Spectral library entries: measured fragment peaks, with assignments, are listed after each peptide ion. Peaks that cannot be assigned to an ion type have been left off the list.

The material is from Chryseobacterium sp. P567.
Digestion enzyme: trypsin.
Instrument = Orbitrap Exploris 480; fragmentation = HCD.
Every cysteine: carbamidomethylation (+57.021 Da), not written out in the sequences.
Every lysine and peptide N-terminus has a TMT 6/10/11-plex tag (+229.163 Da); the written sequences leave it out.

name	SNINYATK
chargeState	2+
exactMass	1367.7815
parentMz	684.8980
230.170=100 "cleaved tag"
676.385=59 "p-17(2+)"
376.276=50 "y1"
825.465=48 "y5"
658.371=45 "b4"
548.360=43 "y3"
431.245=43 "b2"
821.434=40 "b5"
477.323=38 "y2"
892.471=34 "b6"
516.334=32 "a3"
544.328=32 "b3"
711.422=29 "y4"
317.202=26 "b1"
675.893=23 "p-18(2+)"
1052.591=21 "y7"
993.517=18 "b7"
938.549=17 "y6"
793.440=15 "a5"
403.250=11 "a2"
289.207=9 "a1"
808.436=6 "y5-17"
630.375=6 "a4"
Confidence in the match: very strong, 99%